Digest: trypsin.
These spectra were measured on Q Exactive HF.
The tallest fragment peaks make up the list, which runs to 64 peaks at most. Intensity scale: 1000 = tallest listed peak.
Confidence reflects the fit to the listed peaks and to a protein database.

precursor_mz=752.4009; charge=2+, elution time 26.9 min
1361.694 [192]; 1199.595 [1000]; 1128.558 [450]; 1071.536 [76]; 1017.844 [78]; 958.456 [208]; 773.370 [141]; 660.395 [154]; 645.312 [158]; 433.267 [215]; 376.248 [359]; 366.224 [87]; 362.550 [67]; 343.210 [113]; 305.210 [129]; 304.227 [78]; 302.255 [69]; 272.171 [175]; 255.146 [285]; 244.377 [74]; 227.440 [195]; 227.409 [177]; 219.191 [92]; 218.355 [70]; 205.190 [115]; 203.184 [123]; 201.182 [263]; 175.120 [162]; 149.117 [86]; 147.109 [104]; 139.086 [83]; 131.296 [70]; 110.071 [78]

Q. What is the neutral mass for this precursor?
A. That works out to 1502.787 Da: (m/z − 1.00728) × 2.

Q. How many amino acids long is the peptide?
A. Number of residues: 12.

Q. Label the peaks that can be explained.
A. 175.120 y1, 272.171 y2, 343.210 y3, 645.312 y6, 773.370 y7, 958.456 y9, 1071.536 y10, 1128.558 y11, 376.248 b1, 433.267 b2, 660.395 b4, 255.146 y2-NH3, 305.210 intact tag

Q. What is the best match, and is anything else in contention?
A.
1. (+304.21)-AGLNAQAAC(+57.02)APR (0.99)